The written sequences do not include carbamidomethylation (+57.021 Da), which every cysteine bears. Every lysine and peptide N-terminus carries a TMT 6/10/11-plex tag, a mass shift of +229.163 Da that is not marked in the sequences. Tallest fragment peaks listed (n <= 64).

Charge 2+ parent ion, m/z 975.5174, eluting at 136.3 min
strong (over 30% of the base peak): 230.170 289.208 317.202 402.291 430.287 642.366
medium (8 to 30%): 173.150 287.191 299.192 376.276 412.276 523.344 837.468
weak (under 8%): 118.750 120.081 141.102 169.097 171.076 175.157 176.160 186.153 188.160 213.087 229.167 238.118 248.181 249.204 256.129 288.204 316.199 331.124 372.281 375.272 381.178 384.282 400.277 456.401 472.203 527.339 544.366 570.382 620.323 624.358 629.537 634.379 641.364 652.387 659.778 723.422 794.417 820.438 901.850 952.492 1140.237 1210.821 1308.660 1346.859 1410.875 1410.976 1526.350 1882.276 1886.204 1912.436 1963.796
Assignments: y1 +K (376.276); y2 +F (523.344); y3 +E (652.387); y4 +A (723.422); y5 +N (837.468); y6 +D (952.492); y10 (1308.660); b1 +S (317.202); b2 +L (430.287); b3 +P (527.339); b4 +D (642.366); y3-H2O (634.379); y5-NH3 (820.438); b2-H2O (412.276); b4-H2O (624.358); a1 (289.208); a2 (402.291); internal PA-CO (141.102); internal PA (169.097); internal PD (213.087); internal PAS-H2O (238.118); internal PAS (256.129); internal TDN (331.124); internal PDPA (381.178); internal PASTD (472.203); imm(F) (120.081); tag ion (230.170)
Best hit: SLPDPASTDNAEFK
Posterior probability: 99%
Mods: only the fixed ones
Chemical formula: C80[13C]8H138N18[15N]2O29
Matched intensity: 80%
Cleavages seen: 10 of 13
Stretches of unproven order: P5-T8

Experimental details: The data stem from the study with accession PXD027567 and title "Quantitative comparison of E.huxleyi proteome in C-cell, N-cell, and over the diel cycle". Sample from Emiliania huxleyi. The peptides result from digestion with trypsin. How were the spectra acquired? On Q Exactive HF, using HCD.